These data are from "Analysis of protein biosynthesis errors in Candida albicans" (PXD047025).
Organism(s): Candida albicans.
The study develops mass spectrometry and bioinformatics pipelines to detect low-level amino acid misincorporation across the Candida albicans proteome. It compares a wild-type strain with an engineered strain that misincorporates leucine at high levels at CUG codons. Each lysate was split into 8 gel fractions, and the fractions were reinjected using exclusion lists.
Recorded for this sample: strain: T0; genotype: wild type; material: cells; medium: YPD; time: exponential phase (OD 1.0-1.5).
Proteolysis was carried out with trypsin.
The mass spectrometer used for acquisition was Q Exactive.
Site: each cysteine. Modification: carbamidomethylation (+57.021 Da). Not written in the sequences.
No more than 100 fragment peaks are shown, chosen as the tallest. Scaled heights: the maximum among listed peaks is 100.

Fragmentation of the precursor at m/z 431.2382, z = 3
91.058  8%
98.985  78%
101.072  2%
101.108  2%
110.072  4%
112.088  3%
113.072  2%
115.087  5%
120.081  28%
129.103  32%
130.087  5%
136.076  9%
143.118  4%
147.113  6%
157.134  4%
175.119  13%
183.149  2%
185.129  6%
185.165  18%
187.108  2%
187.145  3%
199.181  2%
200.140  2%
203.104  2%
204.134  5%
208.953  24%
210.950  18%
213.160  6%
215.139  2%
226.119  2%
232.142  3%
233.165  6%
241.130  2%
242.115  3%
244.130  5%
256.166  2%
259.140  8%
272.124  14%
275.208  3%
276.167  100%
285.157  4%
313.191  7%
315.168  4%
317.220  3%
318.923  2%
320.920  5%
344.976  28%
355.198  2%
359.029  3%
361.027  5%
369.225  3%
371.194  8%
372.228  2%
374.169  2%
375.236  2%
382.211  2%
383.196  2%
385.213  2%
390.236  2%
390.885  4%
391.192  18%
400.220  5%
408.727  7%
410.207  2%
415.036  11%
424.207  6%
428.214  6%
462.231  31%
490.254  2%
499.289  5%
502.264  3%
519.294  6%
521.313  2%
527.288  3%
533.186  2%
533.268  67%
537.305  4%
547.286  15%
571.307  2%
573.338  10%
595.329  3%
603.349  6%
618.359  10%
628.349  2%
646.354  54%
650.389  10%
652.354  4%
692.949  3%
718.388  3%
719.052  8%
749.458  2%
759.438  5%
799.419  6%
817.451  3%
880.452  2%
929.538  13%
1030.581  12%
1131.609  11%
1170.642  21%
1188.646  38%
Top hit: FKDGVVIAADTR, very strong, 99%
Formula: C57H94N16O18
Mass error: -0.3 ppm
Share of listed intensity explained: 41%
Bond coverage: 7 of 11
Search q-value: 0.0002
Protein match: proteasome endopeptidase complex (PUP1, A0A1D8PU67)
Protein's organism: Candida albicans
Observed mass: 1290.693 Da
Annotation:
b2: 276.167
y5: 533.268
b6: 646.354
y4: 462.231
immonium F: 120.081
b3: 391.192
b5: 547.286
int DGV: 272.124
y1: 175.119
a6: 618.359
int DGVV: 371.194
b2-17: 259.140
a5: 519.294
int KDGV: 400.220
b7: 759.438
b6-17^2: 315.168
immonium R-17: 112.088
b6-18: 628.349
b3-17: 374.169
int GVV: 256.166
immonium K: 101.108